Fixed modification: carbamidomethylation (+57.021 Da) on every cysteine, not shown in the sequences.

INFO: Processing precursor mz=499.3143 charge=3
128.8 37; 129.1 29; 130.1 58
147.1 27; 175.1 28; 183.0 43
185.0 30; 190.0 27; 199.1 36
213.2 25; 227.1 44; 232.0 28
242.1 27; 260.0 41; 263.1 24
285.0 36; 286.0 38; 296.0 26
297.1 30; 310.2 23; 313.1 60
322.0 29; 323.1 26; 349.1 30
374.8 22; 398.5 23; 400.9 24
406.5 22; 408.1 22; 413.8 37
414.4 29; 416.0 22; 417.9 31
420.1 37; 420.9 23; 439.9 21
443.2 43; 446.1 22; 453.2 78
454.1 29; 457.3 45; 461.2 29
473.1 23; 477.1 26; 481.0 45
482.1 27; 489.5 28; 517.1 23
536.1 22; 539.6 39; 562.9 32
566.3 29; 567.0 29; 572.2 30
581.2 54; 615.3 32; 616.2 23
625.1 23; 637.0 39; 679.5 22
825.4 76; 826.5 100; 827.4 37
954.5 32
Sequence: MGALAVKPLLEIIK, probability 90%
PTMs: none
Molecular formula: C70H126N16O17S
Matched intensity: 13%
Source protein: PBS lyase HEAT-like repeat (Tery_0987, Q117F7)
Protein's organism: Trichodesmium erythraeum
Precursor neutral mass: 1494.921 Da
Order not fixed by the main ion series: M1-V6, P8-L9, L10-I13
Identified fragments:
ion	m/z
y1-H2O	129.1
y1	147.1
a3	232.0
y2-H2O or b3-H2O	242.1
y2 or b3	260.0
y8 2+	477.1
y5	615.3
y7	825.4

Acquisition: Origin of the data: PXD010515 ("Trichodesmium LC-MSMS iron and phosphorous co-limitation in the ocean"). Sample organism: Trichodesmium erythraeum IMS101. Sample details: strain: IMS101. Proteolytic enzyme: trypsin. Measurements were performed with Orbitrap Fusion as the instrument. Fragments were measured at unit resolution, so match them within 0.5 m/z.